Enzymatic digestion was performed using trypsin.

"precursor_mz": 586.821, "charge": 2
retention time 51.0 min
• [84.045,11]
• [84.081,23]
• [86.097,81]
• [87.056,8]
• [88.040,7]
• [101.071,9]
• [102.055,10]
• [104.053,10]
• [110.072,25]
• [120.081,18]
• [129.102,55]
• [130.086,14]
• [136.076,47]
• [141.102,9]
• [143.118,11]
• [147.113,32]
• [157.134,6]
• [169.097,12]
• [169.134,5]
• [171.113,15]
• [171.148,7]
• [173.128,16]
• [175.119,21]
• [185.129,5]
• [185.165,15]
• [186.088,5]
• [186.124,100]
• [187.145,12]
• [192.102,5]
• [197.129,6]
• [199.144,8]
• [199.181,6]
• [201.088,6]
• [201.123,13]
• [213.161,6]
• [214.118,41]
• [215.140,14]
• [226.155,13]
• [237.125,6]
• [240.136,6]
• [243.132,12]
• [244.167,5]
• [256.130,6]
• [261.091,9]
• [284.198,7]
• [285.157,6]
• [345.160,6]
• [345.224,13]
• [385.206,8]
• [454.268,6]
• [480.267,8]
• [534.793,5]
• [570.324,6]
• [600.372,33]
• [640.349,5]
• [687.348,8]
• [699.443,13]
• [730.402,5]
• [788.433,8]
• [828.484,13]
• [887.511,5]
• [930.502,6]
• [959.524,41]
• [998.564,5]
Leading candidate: NVMEVPKLDK
Estimated confidence: 0.99
PTMs: none
Intensity explained: 57%
Bonds covered: 5 of 9
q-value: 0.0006
Observed mass: 1171.627 Da
Fragment annotation: 84.045 (immonium E-H2O) | 84.081 (immonium K-NH3) | 86.097 (immonium L/I) | 87.056 (a1) | 88.040 (immonium D) | 102.055 (immonium E) | 104.053 (immonium M) | 129.102 (y1-H2O) | 130.086 (y1-NH3) | 147.113 (y1) | 169.134 (int(VP-CO)) | 186.124 (a2) | 197.129 (int(VP)) | 214.118 (b2) | 226.155 (int(PK)) | 261.091 (int(ME)) | 345.160 (b3) | 454.268 (int(EVPK)) | 480.267 (y8++) | 600.372 (y5) | 699.443 (y6) | 828.484 (y7) | 959.524 (y8)